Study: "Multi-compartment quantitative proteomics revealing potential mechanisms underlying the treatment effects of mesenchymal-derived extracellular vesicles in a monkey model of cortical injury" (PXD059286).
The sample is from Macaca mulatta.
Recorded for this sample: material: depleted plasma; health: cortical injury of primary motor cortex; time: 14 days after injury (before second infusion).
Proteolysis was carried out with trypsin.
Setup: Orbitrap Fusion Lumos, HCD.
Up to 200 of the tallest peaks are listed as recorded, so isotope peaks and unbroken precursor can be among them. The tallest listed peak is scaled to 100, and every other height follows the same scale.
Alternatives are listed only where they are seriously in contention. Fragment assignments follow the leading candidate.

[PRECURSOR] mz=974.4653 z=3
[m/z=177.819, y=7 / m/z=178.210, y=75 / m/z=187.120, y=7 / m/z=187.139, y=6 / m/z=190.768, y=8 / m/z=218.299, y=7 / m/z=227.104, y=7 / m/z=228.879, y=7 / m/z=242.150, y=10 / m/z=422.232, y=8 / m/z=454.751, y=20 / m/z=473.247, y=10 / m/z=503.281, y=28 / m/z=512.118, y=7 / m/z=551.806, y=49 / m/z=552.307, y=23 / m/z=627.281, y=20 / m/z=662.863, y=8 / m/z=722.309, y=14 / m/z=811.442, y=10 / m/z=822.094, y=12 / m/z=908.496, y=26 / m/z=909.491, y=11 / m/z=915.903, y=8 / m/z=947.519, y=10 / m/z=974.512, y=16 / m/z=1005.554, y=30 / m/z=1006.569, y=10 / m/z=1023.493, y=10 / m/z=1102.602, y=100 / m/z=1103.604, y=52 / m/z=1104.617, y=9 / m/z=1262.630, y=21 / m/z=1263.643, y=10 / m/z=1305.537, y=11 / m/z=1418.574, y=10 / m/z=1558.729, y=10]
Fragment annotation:
mz,ion
1102.602,y10
1103.604,y10 isotope
551.806,y10++
1005.554,y9
503.281,y9++
908.496,y8
552.307,y10++ isotope
1262.630,y11
627.281,b5
454.751,y8++
1305.537,b11
909.491,y8 isotope
473.247,y4
242.150,internal QI
1263.643,y11 isotope
811.442,y7
227.104,internal PE
Candidates:
1. WDPEVTC[+57.0215]SMAQIQLC[+57.0215]PPPPQIPNSR (0.90)
Modified residues: carbamidomethylation on C7 and carbamidomethylation on C15
Formula: C126H197N35O39S3
Theoretical neutral mass: 2920.3670 Da
Share of listed intensity explained: 64%
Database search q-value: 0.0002
From protein: Complement factor H (CFH, H9H3P6)
Neutral mass: 2920.374 Da
Order not fixed by the main ion series: W1-V5, T6-Q11, I12-L14, P19-I21, P22-R25